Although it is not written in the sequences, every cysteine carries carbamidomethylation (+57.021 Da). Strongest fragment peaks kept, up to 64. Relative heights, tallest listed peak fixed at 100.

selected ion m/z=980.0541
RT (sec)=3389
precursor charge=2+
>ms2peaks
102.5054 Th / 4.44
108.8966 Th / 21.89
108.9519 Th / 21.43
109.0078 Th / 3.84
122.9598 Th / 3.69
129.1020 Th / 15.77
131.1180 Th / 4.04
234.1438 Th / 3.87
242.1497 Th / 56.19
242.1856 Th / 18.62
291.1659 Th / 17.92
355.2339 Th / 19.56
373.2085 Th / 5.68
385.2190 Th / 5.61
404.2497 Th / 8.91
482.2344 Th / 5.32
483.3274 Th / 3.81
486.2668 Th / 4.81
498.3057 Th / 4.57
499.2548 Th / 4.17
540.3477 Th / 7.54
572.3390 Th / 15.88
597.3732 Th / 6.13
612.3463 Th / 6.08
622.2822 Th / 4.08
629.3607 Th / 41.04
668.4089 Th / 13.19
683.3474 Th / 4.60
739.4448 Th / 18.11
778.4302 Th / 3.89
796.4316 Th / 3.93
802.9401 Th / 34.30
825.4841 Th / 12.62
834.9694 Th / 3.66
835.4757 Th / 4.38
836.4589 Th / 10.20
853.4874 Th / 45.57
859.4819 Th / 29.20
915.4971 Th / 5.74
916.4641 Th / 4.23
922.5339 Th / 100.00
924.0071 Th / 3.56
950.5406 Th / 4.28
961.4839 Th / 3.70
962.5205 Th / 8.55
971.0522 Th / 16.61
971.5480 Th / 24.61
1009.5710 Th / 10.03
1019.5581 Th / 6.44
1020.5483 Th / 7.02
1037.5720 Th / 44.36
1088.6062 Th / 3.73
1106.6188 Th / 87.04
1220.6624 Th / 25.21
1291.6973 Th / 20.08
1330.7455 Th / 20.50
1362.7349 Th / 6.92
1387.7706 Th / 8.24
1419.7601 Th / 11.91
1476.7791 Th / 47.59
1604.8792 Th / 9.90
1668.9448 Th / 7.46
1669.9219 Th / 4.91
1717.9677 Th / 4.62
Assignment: LQIKGGAANPSPPVGPALGSK (very strong)
Modified residues: none
Calculated mass: 1958.0949 Da
Precursor mass error: -0.6 ppm
Matched intensity: 86%
Backbone bonds with an ion: 16 of 20
Precursor neutral mass: 1958.094 Da
Order taken from the database: L1-Q2, P13-V14, P16-A17, S20-K21
Explained peaks: 922.53 [y10] | 1106.62 [y12] | 242.15 [b2] | 1476.78 [y17] | 853.49 [b9] | 1037.57 [b11] | 629.36 [y7] | 802.94 [y18++] | 859.48 [y19++] | 1220.66 [y13] | 971.55 [parent-NH3++] | 1330.75 [b14] | 1291.70 [y14] | 355.23 [b3] | 242.19 [internal-IK] | 739.44 [b8] | 291.17 [y3] | 971.05 [parent-H2O++] | 572.34 [y6] | 129.10 [y1-H2O] | 668.41 [b7] | 825.48 [y9] | 1419.76 [y16] | 836.46 [b9-NH3] | 1009.57 [y11] | 1604.88 [y18] | 404.25 [y4] | 1387.77 [b15] | 540.35 [b5] | 1668.94 [b18] | 1020.55 [b11-NH3] | 1362.73 [y15] | 1019.56 [b11-H2O] | 597.37 [b6] | 1717.97 [y19] | 835.48 [b9-H2O] | 950.54 [b10] | 778.43 [b17++] | 234.14 [y2] | 483.33 [b4] | 1088.61 [y12-H2O] | 834.97 [b18++]

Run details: Proteins were cut into peptides with trypsin. The measurements used Orbitrap Exploris 480 as the mass spectrometer and HCD for fragmentation.